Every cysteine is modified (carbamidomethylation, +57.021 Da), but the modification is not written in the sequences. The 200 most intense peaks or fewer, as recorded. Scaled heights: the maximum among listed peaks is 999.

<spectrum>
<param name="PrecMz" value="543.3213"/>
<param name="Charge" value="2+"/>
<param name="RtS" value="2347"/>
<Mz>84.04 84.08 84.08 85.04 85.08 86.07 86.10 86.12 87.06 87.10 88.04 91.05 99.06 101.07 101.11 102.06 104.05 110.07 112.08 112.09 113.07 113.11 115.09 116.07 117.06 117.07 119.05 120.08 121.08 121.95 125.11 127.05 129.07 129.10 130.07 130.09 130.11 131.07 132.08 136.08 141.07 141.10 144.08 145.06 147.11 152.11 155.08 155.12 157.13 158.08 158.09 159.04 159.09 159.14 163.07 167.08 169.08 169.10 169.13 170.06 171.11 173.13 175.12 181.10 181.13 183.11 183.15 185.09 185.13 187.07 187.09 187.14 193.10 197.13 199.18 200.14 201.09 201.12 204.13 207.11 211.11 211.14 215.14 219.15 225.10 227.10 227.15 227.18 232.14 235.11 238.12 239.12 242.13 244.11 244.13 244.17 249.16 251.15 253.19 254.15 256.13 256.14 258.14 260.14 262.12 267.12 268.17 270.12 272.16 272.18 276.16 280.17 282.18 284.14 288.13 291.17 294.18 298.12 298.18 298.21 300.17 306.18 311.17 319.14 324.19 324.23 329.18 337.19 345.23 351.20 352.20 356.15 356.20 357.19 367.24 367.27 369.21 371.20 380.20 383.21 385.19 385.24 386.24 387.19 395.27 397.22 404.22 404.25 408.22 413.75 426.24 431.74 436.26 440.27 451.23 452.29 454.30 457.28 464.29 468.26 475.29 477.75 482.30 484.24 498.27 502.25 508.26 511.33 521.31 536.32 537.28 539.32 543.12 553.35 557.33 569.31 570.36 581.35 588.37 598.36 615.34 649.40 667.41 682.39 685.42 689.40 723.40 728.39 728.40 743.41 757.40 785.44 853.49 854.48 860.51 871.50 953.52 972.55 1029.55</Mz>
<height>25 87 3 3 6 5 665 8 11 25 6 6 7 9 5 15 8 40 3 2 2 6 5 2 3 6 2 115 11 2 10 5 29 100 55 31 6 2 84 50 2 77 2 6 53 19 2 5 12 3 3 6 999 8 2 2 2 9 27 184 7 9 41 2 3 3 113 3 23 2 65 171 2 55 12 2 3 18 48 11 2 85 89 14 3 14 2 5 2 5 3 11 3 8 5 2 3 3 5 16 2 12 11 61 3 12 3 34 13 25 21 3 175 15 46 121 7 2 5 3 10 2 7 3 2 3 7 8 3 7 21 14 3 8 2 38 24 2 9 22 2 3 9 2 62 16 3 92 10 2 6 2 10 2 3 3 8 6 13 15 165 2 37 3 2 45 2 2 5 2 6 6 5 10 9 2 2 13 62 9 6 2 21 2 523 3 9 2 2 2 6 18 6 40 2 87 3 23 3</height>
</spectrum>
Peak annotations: immonium W 159.09, immonium L/I 86.10, y_7 685.42, PIA internal 282.18, a_2 187.14, y_5 475.29, y_3 291.17, PI-CO internal 183.15, y_1-H2O 129.10, y_4 404.25, b_2 215.14, immonium K-NH3 84.08, y_8 871.50, PI internal 211.14, y_6 588.37, PIAL internal 395.27, TW-CO internal 260.14, b_2-H2O 197.13, y_1 147.11, y_2 204.13, TW internal 288.13, y_8-NH3 854.48, PIALS internal 482.30, TW-H2O internal 270.12, y_1-NH3 130.09, immonium L/I isotope 87.10, IA internal 185.13, y_9 972.55, b_3-H2O 383.21, y_7-H2O 667.41, LS internal 201.12, ALS-H2O internal 254.15, WPI internal 397.22, WP internal 284.14, WPIA internal 468.26, ALS internal 272.16, IA-CO internal 157.13, WP-CO internal 256.14, LSG internal 258.14, y_8++ 436.26, y_4-H2O 386.24, LS-CO internal 173.13, ALSG internal 329.18, y_5-H2O 457.28, y_1-H2O isotope 130.11, SG-CO internal 117.07, SG internal 145.06, immonium K-NH3 isotope 85.08, y_8-H2O 853.49, PIALSG internal 539.32, immonium K 101.11, SG-H2O internal 127.05, LS-H2O internal 183.11, IAL internal 298.21, IALS internal 385.24, TWP internal 385.19, y_6-H2O 570.36, b_6 682.39, b_4 498.27
Candidate: ITWPIALSGK (prob. 0.99)
Formula: C52H84N12O13; Mass error: -0.0 ppm; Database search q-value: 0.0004; Protein match: RNA helicase (PF3D7_1227100, Q8I5E7); Protein positions: 316-325

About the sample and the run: The sample is from Plasmodium falciparum 3D7. The study asks whether Plasmodium falciparum has a Mediator complex. It identifies interaction partners of the conserved Mediator subunit PfMed31 by co-immunoprecipitation of HA-tagged PfMed31 from parasites, followed by mass spectrometry. Only one pull-down run is deposited. Sample conditions: strain: 3D7; genotype: PfMed31 HA-tagged; treatment: bait: PfMed31-HA. The proteins were cleaved with trypsin. Which instrument? Q Exactive.